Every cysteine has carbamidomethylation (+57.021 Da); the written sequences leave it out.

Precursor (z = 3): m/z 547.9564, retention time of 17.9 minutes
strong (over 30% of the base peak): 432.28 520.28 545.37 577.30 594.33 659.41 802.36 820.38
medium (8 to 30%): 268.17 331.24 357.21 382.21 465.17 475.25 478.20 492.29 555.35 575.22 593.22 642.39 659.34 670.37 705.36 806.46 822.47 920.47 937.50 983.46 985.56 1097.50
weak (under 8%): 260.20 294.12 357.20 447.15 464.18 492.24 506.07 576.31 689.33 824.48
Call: KVEYGQDYNITAIK - 99%
Formula: C74H116N18O24
Precursor error: +3.9 ppm
Share of listed intensity explained: 70%
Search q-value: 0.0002
Protein's organism: Plasmodium berghei
Order not shown by the fragments: K1-E3, I13-K14
Peak assignments:
  820.38 b(7)
  659.41 y(6)
  432.28 y(4)
  545.37 y(5)
  520.28 b(4)
  802.36 b(7)-H2O
  577.30 b(5)
  642.39 y(6)-NH3
  937.50 y(8)
  822.47 y(7)
  331.24 y(3)
  983.46 b(8)
  705.36 b(6)
  1097.50 b(9)
  357.21 b(3)
  920.47 y(8)-NH3
  464.18 internal YGQD
  260.20 y(2)

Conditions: Digestion: trypsin. Spectrometer: timsTOF Pro.